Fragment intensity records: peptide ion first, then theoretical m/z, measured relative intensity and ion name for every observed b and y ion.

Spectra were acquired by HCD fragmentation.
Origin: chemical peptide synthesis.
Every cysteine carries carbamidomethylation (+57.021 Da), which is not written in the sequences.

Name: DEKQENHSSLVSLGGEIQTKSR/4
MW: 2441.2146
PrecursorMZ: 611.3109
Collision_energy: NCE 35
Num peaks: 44
175.12 351 y1
187.09 17 b3++
195.63 8 y3++
207.12 8 y5+++
245.08 185 b2
246.15 73 y4++
262.15 410 y2
310.18 114 y5++
366.72 368 y6++
390.25 303 y3
441.19 203 b7++
459.75 173 y8++
484.71 165 b8++
488.26 650 y9++
491.29 971 y4
501.23 80 b4
508.91 14 b14+++
528.22 157 b9++
544.81 271 y10++
566.98 24 y16+++
584.77 200 b10++
588.32 455 y11++
604.99 22 y17+++
619.35 999 y5
634.30 136 b11++
637.86 185 y12++
677.82 194 b12++
694.40 40 y13++
732.44 330 y6
734.36 34 b13++
737.91 54 y14++
744.32 67 b6
762.87 31 b14++
781.43 49 y15++
791.38 52 b15++
855.90 54 b16++
861.48 60 y7
881.37 30 b7
918.50 139 y8
975.52 509 y9
1055.44 21 b9
1088.61 72 y10
1168.52 18 b10
1175.64 102 y11

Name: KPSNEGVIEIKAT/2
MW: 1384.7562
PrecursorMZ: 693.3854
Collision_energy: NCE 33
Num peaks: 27
120.07 78 y1
191.10 92 y2
226.15 250 b2
307.15 10 b6++
313.19 33 b3
319.20 669 y3
356.68 37 b7++
413.23 53 b8++
427.23 47 b4
432.28 156 y4
477.75 89 b9++
556.27 179 b5
561.32 62 y5
598.34 36 b11++
613.29 73 b6
629.34 43 y12++
633.86 507 b12++
674.41 29 y6
712.36 501 b7
825.45 391 b8
830.50 25 y8
954.49 999 b9
1067.57 813 b10
1073.58 19 y10
1160.62 43 y11
1195.67 39 b11
1257.67 48 y12

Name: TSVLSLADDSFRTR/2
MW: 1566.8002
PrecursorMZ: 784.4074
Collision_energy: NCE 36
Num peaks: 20
175.12 868 y1
189.09 785 b2
276.17 501 y2
288.16 839 b3
401.24 124 b4
448.71 81 y7++
488.27 89 b5
540.78 113 y9++
584.29 372 y10++
640.83 568 y11++
666.37 999 y5
690.37 373 y12++
733.88 289 y13++
781.40 614 y6
896.42 238 y7
967.46 441 y8
1080.54 94 y9
1167.58 474 y10
1280.66 108 y11
1292.65 104 b12

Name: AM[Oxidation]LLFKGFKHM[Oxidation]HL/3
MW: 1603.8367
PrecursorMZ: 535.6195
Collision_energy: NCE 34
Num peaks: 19
132.10 358 y1
219.08 999 b2
269.16 532 y2
277.13 60 y4++
332.16 375 b3
416.20 176 y3
443.22 129 y7++
445.25 97 b4
507.27 447 y8++
553.26 331 y4
580.81 541 y9++
637.35 812 y10++
681.35 138 y5
693.89 673 y11++
737.38 261 b12++
828.42 142 y6
885.44 413 y7
1013.53 135 y8
1160.60 107 y9

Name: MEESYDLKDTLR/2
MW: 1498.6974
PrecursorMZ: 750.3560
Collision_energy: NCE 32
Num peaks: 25
175.12 258 y1
261.09 999 b2
288.20 58 y2
373.23 70 y6++
389.25 516 y3
390.13 331 b3
430.75 68 y7++
477.16 178 b4
504.28 402 y4
512.28 129 y8++
555.79 410 y9++
620.31 435 y10++
632.37 459 y5
640.23 13 b5
684.84 282 y11++
745.46 634 y6
755.26 59 b6
860.48 656 y7
868.34 12 b7
1023.55 401 y8
1110.58 563 y9
1212.51 10 b10
1239.62 472 y10
1325.59 12 b11
1368.66 128 y11

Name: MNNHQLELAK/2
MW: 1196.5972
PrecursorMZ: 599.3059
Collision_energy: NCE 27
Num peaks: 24
147.11 865 y1
218.15 879 y2
246.09 486 b2
331.23 587 y3
360.13 182 b3
369.67 19 b6++
419.74 239 y7++
434.19 194 b7++
460.28 261 y4
476.76 772 y8++
490.73 185 b8++
497.19 292 b4
526.25 66 b9++
533.79 999 y9++
573.36 347 y5
625.25 405 b5
701.42 558 y6
738.34 313 b6
838.48 597 y7
867.38 784 b7
952.52 413 y8
980.46 606 b8
1051.50 603 b9
1066.56 148 y9

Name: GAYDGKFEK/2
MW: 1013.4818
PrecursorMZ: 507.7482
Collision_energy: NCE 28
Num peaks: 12
129.07 213 b2
147.11 999 y1
276.16 464 y2
292.13 81 b3
362.19 54 y6++
407.16 54 b4
423.22 102 y3
443.72 923 y7++
479.24 182 y8++
608.34 399 y5
723.37 771 y6
886.43 573 y7

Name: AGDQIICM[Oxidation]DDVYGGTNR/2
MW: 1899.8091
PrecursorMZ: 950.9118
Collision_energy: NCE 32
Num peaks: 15
175.12 482 y1
244.09 999 b3
289.16 165 y2
372.15 998 b4
390.21 151 y3
447.23 209 y4
485.24 478 b5
504.25 592 y5
667.32 726 y6
766.38 562 y7
881.41 450 y8
996.44 338 y9
1143.47 247 y10
1303.50 672 y11
1416.59 730 y12

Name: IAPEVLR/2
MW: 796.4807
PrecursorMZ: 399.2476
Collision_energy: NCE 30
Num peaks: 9
175.12 68 y1
185.13 121 b2
288.20 38 y2
307.19 999 y5++
342.71 19 y6++
387.27 250 y3
516.31 346 y4
613.37 658 y5
684.40 88 y6

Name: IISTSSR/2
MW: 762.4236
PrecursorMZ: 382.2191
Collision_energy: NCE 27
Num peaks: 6
175.12 168 y1
227.18 117 b2
349.18 21 y3
450.23 61 y4
537.26 999 y5
650.35 164 y6